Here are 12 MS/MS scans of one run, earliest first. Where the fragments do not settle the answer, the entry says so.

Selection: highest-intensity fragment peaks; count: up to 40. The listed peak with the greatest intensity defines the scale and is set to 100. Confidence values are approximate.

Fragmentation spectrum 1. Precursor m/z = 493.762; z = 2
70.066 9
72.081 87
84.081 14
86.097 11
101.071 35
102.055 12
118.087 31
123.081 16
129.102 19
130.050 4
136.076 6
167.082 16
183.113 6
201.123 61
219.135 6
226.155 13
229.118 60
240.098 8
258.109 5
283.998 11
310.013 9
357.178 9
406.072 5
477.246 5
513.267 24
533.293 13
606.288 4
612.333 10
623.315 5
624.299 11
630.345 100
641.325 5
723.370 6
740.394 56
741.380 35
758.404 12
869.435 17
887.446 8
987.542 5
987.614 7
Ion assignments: {"630.345": "y6", "72.081": "V immonium", "201.123": "a2", "229.118": "b2", "740.394": "b7", "101.071": "Q immonium", "741.380": "y7-NH3", "118.087": "y1", "513.267": "int. PKGTE", "869.435": "b8", "84.081": "K-NH3 immonium", "226.155": "int. PK", "533.293": "y5", "102.055": "E immonium", "758.404": "y7", "612.333": "y6-H2O", "70.066": "P immonium", "357.178": "b3", "240.098": "int. EQ-H2O", "887.446": "y8", "723.370": "b7-NH3", "258.109": "int. EQ"}
Potential peptides:
* VEQPKGTEV 0.99
Molecular formula: C42H71N11O16
Bonds covered: 6 of 8
From protein: PTB domain-containing engulfment adapter protein 1 (GULP1, Q9UBP9)
Precursor neutral mass: 985.509 Da

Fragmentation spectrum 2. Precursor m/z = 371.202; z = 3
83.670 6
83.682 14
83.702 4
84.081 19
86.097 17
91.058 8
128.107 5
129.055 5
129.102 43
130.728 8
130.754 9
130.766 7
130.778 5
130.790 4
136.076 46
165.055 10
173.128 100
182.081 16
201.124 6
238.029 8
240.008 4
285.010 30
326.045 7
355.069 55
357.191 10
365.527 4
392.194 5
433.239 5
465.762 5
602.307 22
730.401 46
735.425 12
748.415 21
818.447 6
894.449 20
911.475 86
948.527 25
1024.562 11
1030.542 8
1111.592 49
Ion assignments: {"173.128": "a2", "911.475": "y7", "1111.592": "parent", "136.076": "Y immonium", "894.449": "y7-NH3", "84.081": "K-NH3 immonium", "86.097": "L/I immonium", "182.081": "y1", "1024.562": "y8", "357.191": "b6-H2O^2", "201.124": "b2", "392.194": "y6^2", "465.762": "b8^2", "365.527": "parent-NH3^3"}
Potential peptides:
* SIKDRMAKY 0.99
Molecular formula: C48H82N14O14S
Bonds covered: 4 of 8
From protein: LIM domain and actin-binding protein 1 (LIMA1, Q9UHB6)
Precursor neutral mass: 1110.584 Da

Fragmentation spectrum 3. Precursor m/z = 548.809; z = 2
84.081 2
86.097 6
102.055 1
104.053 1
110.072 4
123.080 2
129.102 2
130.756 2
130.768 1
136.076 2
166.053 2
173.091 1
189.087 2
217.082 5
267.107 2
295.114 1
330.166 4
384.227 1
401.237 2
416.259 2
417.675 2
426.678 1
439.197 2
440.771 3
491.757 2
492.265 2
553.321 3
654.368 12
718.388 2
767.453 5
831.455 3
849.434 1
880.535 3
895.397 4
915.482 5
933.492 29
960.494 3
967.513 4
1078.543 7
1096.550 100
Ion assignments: {"654.368": "y5", "86.097": "L/I immonium", "217.082": "b2", "767.453": "y6", "330.166": "b3", "110.072": "H immonium", "553.321": "y4", "880.535": "y7", "440.771": "y7^2", "189.087": "a2", "416.259": "y3", "102.055": "E immonium", "384.227": "y6^2"}
Potential peptides:
* SELITHQRI 0.99
Molecular formula: C47H81N15O15
Bonds covered: 5 of 8
Precursor neutral mass: 1095.603 Da

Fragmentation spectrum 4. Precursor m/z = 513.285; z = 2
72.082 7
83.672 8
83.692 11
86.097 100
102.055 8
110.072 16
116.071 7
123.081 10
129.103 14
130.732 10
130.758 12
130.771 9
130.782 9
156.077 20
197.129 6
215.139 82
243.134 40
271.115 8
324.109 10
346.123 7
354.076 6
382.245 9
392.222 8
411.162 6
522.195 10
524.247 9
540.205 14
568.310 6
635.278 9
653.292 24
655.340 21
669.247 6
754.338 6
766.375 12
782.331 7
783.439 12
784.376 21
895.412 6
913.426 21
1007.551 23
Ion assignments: {"86.097": "L/I immonium", "215.139": "a2", "243.134": "b2", "655.340": "y5", "156.077": "y1", "110.072": "H immonium", "783.439": "y6", "524.247": "y4-H2O", "102.055": "E immonium", "392.222": "y6^2"}
Potential peptides:
* LEKIEKEH 0.35
Precursor neutral mass: 1024.555 Da
Likely interfering peptide: IEESGEHII, charge 2, m/z 513.76; its peaks: y3 382.245, y5 568.310, b7 782.331, b8 895.412, y8 913.426

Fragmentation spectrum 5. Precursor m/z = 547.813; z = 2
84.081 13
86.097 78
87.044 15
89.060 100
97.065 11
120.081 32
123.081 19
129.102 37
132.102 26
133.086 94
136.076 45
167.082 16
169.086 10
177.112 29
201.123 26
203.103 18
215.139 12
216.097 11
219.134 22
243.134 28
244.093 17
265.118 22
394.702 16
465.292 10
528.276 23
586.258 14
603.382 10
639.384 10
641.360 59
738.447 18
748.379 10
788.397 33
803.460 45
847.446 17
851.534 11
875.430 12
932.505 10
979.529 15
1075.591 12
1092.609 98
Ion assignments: {"86.097": "L/I immonium", "243.134": "y2-H2O", "132.102": "y1", "738.447": "y6", "244.093": "b2", "84.081": "K-NH3 immonium", "851.534": "y7", "216.097": "a2", "639.384": "y5"}
Potential peptides:
* NEIVKLHEI 0.99
Molecular formula: C49H83N13O15
Bonds covered: 4 of 8
From protein: Transmembrane protein 94 (TMEM94, Q12767)
Precursor neutral mass: 1093.611 Da

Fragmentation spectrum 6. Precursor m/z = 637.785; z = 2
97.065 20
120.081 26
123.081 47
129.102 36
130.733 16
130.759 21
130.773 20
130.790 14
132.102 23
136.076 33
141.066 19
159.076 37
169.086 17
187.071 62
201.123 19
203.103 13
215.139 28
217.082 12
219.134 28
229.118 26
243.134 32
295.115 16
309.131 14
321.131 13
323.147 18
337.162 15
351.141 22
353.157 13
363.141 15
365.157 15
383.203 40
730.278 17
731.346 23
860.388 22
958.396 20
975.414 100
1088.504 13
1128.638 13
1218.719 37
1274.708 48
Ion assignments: {"975.414": "y8", "187.071": "b2", "383.203": "y3", "159.076": "a2", "229.118": "y2-NH3", "120.081": "F immonium", "132.102": "y1", "731.346": "y6", "860.388": "y7", "958.396": "y8-NH3", "1088.504": "y9"}
Potential peptides:
* GEIDENSFHNI 0.99
Molecular formula: C54H79N15O21
Bonds covered: 6 of 10
From protein: Ubiquitin carboxyl-terminal hydrolase 48 (USP48, Q86UV5)
Precursor neutral mass: 1273.555 Da

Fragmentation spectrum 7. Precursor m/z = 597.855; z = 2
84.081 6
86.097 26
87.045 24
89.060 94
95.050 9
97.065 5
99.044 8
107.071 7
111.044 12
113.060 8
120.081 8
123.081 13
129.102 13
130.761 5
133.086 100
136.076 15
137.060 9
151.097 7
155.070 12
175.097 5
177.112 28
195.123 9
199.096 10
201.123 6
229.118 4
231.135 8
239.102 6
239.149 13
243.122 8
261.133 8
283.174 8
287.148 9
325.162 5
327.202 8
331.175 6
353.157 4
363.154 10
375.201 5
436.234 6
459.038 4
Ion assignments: none
Potential peptides: none found
Precursor neutral mass: 1193.695 Da

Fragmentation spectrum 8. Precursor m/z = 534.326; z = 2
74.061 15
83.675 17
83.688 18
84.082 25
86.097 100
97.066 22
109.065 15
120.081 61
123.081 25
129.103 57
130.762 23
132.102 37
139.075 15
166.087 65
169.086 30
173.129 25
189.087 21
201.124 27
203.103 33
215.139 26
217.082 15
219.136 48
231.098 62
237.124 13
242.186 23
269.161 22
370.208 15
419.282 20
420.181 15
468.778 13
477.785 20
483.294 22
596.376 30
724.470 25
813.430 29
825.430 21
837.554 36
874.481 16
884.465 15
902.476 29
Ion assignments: {"86.097": "L/I immonium", "231.098": "b2", "132.102": "y1", "837.554": "y7", "203.103": "a2", "596.376": "y5", "84.082": "K-NH3 immonium", "724.470": "y6", "269.161": "y2", "483.294": "y4", "419.282": "y7^2", "74.061": "a1", "370.208": "y3", "468.778": "b8^2"}
Potential peptides:
* TELKILTHI 0.99
Molecular formula: C49H86N12O14
Bonds covered: 7 of 8
From protein: Vascular endothelial growth factor receptor 1 (FLT1, P17948)
Precursor neutral mass: 1066.637 Da

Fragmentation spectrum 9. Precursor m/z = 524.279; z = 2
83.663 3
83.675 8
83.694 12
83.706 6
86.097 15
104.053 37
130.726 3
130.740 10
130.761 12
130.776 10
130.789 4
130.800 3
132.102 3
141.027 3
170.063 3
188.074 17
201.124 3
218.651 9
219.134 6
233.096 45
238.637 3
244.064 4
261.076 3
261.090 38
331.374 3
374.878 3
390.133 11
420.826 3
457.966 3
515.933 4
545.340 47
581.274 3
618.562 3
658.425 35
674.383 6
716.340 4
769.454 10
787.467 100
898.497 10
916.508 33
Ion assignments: {"787.467": "y7", "545.340": "y5", "233.096": "a2", "261.090": "b2", "104.053": "M immonium", "658.425": "y6", "916.508": "y8", "86.097": "L/I immonium", "390.133": "b3", "898.497": "y8-H2O", "769.454": "y7-H2O", "219.134": "y2", "716.340": "b6", "201.124": "y2-H2O", "132.102": "y1"}
Potential peptides:
* MEEIGRISI 0.99
Molecular formula: C44H78N12O15S
Bonds covered: 7 of 8
Precursor neutral mass: 1046.543 Da

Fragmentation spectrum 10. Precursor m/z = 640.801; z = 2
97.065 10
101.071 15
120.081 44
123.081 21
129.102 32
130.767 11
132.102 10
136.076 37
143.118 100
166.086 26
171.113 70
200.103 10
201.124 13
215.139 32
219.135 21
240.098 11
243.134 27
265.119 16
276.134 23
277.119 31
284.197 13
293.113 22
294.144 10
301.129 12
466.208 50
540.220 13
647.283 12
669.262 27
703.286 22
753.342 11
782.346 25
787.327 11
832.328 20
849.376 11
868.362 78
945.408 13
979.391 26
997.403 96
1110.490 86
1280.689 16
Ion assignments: {"143.118": "a2", "997.403": "y7", "1110.490": "y8", "868.362": "y6", "171.113": "b2", "466.208": "y3", "120.081": "F immonium", "136.076": "Y immonium", "215.139": "int. IE-CO", "243.134": "int. IE", "979.391": "y7-H2O", "166.086": "y1", "540.220": "int. DTWH", "284.197": "b3", "301.129": "int. HY", "753.342": "y5"}
Potential peptides:
* AVIEDTWHYF 0.99
Molecular formula: C62H81N13O17
Bonds covered: 6 of 9
From protein: Methylsterol monooxygenase 1 (MSMO1, Q15800)
Precursor neutral mass: 1279.587 Da

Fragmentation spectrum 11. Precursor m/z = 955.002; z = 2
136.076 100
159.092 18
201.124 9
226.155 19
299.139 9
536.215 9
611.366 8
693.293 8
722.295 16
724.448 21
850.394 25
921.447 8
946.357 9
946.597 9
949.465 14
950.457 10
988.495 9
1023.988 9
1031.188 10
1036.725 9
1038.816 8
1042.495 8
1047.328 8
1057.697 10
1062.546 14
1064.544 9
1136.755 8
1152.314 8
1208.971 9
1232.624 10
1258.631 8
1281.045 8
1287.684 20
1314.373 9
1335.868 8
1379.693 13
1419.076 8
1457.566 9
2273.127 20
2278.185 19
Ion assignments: none
Potential peptides: no reliable match
Precursor neutral mass: 1907.989 Da

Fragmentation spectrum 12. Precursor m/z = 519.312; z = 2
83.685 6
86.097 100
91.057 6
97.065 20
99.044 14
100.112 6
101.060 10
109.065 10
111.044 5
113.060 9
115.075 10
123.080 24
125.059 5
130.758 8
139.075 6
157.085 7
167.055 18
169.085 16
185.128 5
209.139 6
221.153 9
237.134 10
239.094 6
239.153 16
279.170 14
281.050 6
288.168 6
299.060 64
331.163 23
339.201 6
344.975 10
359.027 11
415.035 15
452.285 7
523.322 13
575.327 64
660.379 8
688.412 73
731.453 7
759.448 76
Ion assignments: {"86.097": "L/I immonium", "759.448": "b8", "688.412": "b7", "575.327": "b6", "279.170": "y2", "523.322": "int. PAGLLA", "237.134": "b2", "731.453": "a8", "452.285": "int. PAGLL", "209.139": "a2", "339.201": "int. PAGL", "288.168": "b6^2", "185.128": "int. LA"}
Potential peptides:
* HVPAGLLALF 0.90
Molecular formula: C51H80N12O11
Bonds covered: 4 of 9
From protein: Transmembrane protein 170A (TMEM170A, Q8WVE7)
Precursor neutral mass: 1036.609 Da

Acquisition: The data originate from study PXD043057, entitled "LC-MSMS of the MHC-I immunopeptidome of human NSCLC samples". Sampled organism(s): Homo sapiens. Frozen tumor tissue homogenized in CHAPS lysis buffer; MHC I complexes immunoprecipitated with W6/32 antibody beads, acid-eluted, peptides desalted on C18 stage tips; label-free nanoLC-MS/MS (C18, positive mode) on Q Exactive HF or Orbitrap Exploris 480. Conditions of this sample: material: lung tumor tissue; clinical group: non-small cell lung carcinoma; extract: MHC class I immunoprecipitation (W6/32), eluted peptides. No protease was added before measurement.